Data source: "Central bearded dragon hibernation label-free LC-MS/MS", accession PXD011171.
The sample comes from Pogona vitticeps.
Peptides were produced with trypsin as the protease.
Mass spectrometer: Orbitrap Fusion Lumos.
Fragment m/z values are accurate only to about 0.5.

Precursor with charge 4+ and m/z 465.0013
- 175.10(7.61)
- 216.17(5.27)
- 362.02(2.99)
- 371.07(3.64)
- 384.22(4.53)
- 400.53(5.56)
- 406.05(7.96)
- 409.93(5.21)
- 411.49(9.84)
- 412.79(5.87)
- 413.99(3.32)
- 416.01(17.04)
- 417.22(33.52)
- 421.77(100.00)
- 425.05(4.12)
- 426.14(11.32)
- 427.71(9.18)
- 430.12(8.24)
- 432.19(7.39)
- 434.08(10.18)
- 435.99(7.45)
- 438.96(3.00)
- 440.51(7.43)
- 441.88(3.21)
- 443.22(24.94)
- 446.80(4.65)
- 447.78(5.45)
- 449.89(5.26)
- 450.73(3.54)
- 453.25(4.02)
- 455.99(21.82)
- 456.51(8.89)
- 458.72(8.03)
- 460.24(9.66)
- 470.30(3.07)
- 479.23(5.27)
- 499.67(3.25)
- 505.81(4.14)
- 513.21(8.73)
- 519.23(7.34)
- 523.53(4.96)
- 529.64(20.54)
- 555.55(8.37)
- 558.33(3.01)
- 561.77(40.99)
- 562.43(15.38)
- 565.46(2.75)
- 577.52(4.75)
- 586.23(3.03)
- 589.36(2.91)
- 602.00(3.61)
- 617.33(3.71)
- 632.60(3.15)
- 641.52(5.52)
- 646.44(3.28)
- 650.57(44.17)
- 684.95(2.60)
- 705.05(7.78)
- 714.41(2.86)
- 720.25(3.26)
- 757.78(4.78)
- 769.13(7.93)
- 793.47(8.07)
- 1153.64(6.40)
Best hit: SSPASKPGSTPSRPSSAKK [99%]
Monoisotopic mass: 1855.9752 Da; Precursor mass error: +0.5 ppm; Share of listed intensity explained: 25%; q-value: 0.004; Protein match: Microtubule-associated protein RP/EB family member 2 (MAPRE2, A0A6J0TGE0); Position in protein: 208-226; Organism: Pogona vitticeps
Peaks accounted for: 650.57 -> y13²⁺, 561.77 -> y17³⁺, 529.64 -> y16³⁺ or y10²⁺, 434.08 -> y13³⁺, 430.12 -> b5, 793.47 -> y16²⁺, 175.10 -> b2, 479.23 -> y9²⁺, 617.33 -> y6, 602.00 -> y12²⁺, 558.33 -> b6, 714.41 -> y14²⁺